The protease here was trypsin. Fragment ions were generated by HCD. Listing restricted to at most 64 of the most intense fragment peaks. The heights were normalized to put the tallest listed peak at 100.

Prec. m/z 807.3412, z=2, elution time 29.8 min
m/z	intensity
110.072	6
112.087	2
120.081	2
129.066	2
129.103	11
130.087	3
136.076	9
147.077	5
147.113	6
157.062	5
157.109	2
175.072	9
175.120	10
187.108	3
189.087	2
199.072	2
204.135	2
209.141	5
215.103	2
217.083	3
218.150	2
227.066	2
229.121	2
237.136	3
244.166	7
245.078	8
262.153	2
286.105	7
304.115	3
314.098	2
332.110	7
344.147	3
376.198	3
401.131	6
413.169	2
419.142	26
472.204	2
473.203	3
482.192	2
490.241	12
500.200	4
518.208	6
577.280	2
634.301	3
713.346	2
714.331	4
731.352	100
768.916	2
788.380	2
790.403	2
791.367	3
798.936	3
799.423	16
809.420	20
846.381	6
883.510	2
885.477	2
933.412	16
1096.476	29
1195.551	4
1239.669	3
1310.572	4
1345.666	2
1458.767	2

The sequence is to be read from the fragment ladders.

The precursor at m/z 807.3412, charge 2+, has a neutral mass of 1612.668 Da.

y series, C-terminal end first, starting from the mass of water plus a proton (19.018):
y1 175.120: +156.102 = R
y2 262.153: +87.033 = S
y4 490.241: +228.088 = tentatively M + P, or N + N, order unknown
y5 577.280: +87.039 = S
y6 634.301: +57.021 = G
y7 731.352: +97.051 = P
y8 846.381: +115.029 = D
y9 933.412: +87.031 = S
y10 1096.476: +163.064 = Y
y11 1195.551: +99.075 = V
y12 1310.572: +115.021 = D
Gap from the last y ion to MH+: 303.10 = unidentified residues

From a start of one proton (1.007), the b ions read from the N-terminal end:
b2 175.072: +174.065 = tentatively A + C, or S + S, order unknown
b3 304.115: +129.043 = E
b4 419.142: +115.027 = D
b5 518.208: +99.066 = V

What the steps support is [gap 174.065]EDVYSDPGS[gap 228.088]SR; they leave the rest open.

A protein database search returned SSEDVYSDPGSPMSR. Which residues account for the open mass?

174.065: SS, 174.064 by calculation
228.088: PM, 228.093 by calculation
Peptide mass: 1612.668 Da (calculated).

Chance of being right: 99%
Ion assignments: 112.087 [R-NH3 immonium] | 136.076 [Y immonium] | 147.077 [a2+] | 157.062 [b2-H2O+] | 157.109 [y1-H2O+] | 175.072 [b2+] | 175.120 [y1+] | 187.108 [internal-DV-CO] | 189.087 [internal-SE-CO] | 199.072 [internal-SE-H2O] | 215.103 [internal-DV] | 217.083 [internal-SE] | 227.066 [internal-ED-H2O] | 245.078 [internal-ED] | 262.153 [y2+] | 286.105 [b3-H2O+] | 304.115 [b3+] | 314.098 [internal-SED-H2O] | 332.110 [internal-SED] | 344.147 [internal-EDV] | 401.131 [b4-H2O+] | 419.142 [b4+] | 490.241 [y4+] | 500.200 [b5-H2O+] | 518.208 [b5+] | 577.280 [y5+] | 634.301 [y6+] | 713.346 [y7-H2O+] | 714.331 [y7-NH3+] | 731.352 [y7+] | 846.381 [y8+] | 933.412 [y9+] | 1096.476 [y10+] | 1195.551 [y11+] | 1310.572 [y12+]